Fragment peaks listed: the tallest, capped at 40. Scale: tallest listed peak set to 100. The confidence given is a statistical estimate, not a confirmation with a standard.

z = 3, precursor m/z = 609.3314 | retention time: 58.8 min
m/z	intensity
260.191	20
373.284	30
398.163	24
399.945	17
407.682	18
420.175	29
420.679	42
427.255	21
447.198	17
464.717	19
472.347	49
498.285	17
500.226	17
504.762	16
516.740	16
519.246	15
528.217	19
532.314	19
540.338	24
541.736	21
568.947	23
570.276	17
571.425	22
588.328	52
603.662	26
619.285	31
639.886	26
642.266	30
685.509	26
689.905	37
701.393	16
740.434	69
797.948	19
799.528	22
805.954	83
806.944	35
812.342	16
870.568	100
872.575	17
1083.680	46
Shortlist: {"[Carbamidomethyl]-GTMTTGHNVADLVVILK": "70%"}
Marked peaks:
260.191	20	unassigned
373.284	30	y3
398.163	24	unassigned
399.945	17	unassigned
407.682	18	unassigned
420.175	29	b8-H2O++
420.679	42	unassigned
427.255	21	internal-DLVV
447.198	17	unassigned
464.717	19	unassigned
472.347	49	y4
498.285	17	unassigned
500.226	17	unassigned
504.762	16	unassigned
516.740	16	unassigned
519.246	15	unassigned
528.217	19	unassigned
532.314	19	unassigned
540.338	24	unassigned
541.736	21	unassigned
568.947	23	unassigned
570.276	17	unassigned
571.425	22	y5
588.328	52	unassigned
603.662	26	precursor-NH3+++
619.285	31	b12-H2O++
639.886	26	unassigned
642.266	30	unassigned
685.509	26	unassigned
689.905	37	y13++
701.393	16	unassigned
740.434	69	y14++
797.948	19	unassigned
799.528	22	y7
805.954	83	y15++
806.944	35	unassigned
812.342	16	unassigned
870.568	100	y8
872.575	17	unassigned
1083.680	46	y10

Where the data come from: Derived from Homo sapiens. Recorded for this sample: strain: FreeStyle 293-F; material: cells; treatment: biotinylated GCGR agonist; dose: 1 µM; time: 10 min. Peptides were produced with trypsin as the protease.